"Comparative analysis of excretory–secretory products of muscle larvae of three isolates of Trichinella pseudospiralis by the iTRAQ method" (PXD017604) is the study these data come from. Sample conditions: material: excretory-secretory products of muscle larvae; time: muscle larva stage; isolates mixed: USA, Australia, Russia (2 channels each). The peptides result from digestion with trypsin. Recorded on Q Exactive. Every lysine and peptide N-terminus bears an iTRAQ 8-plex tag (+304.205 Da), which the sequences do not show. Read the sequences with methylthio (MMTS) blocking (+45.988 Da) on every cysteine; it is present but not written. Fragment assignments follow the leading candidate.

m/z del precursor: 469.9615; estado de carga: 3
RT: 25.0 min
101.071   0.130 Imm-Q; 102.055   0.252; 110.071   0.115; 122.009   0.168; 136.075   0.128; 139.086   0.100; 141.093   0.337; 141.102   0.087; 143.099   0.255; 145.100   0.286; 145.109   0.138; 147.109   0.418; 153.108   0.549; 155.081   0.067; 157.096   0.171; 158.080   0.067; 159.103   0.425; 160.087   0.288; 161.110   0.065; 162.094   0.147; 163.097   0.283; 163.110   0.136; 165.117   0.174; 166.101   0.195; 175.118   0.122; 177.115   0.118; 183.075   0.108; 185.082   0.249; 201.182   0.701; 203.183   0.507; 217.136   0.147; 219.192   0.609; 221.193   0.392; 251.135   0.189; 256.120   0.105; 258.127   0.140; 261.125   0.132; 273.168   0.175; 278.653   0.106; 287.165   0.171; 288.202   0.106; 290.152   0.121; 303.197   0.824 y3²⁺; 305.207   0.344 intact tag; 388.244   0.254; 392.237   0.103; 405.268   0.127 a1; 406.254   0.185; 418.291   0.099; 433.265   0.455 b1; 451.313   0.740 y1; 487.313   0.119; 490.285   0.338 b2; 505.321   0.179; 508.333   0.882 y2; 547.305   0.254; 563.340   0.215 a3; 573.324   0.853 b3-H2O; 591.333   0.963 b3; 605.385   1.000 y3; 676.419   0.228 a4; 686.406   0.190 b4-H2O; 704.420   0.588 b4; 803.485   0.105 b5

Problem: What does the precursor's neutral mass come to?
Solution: 1406.863 Da, found by subtracting 1.00728 from the m/z and multiplying the difference by 3.

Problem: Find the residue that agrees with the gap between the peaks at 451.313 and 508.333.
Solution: The observed gap, 57.020, agrees with the residue mass of glycine (G), 57.021.

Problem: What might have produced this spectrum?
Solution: QGTIVPGK
How sure: 0.99

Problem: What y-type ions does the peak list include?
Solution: y1, y2 and y3.

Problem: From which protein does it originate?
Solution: Peptidase S1 domain-containing protein (T4E_3930, A0A0V0YLJ7), residues 85 to 92; number of other genes with the same peptide: 3.